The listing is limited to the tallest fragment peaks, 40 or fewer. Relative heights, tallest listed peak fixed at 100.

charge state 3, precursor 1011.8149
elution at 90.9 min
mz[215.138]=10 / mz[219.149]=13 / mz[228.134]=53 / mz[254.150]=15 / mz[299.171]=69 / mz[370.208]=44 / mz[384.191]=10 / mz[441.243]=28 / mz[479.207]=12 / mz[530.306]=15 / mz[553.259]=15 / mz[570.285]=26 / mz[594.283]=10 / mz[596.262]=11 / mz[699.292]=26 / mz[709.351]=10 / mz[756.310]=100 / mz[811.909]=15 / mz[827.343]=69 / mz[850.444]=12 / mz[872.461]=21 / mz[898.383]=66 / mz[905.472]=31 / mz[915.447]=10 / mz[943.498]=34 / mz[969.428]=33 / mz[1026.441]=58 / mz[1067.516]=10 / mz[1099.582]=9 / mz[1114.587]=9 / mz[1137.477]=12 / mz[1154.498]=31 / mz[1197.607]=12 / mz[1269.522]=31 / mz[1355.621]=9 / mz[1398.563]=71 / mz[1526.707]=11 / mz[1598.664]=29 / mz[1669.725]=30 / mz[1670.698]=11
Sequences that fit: {"[Carbamidomethyl]-GLAAAEPTANGGLALASIEDQGAAAGGYC[Carbamidomethyl]GSR": "75%"}
Peaks accounted for: 479.207 (y4), 699.292 (y6 +GY), 756.310 (y7 +G), 827.343 (y8 +A), 898.383 (y9 +A), 969.428 (y10 +A), 1026.441 (y11 +G), 1154.498 (y12 +Q), 1269.522 (y13 +D), 1398.563 (y14 +E), 1598.664 (y16 +SI), 1669.725 (y17 +A), 228.134 (b2 +[Carbamidomethyl]-GL), 299.171 (b3 +A), 370.208 (b4 +A), 441.243 (b5 +A), 570.285 (b6 +E), 1067.516 (b12), 1137.477 (y12-NH3)

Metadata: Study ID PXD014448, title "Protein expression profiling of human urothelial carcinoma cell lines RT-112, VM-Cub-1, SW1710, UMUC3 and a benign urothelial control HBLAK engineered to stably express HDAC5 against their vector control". The biological material was derived from Homo sapiens. The study examines how stable lentiviral overexpression of HDAC5 changes the proteome of four urothelial carcinoma cell lines (RT112, VM-Cub-1, SW1710, UM-UC-3), each compared with its vector-only control. A benign immortalized urothelial cell line (HBLAK) with vector only was included as a non-cancerous reference. Sample details: strain: VM-CUB-1; material: cultured cells; genotype: empty vector control; health: urothelial carcinoma; medium: DMEM GlutaMAX with 10% fetal calf serum. Proteolysis: trypsin. Tandem mass spectra were obtained on Q Exactive by means of HCD fragmentation.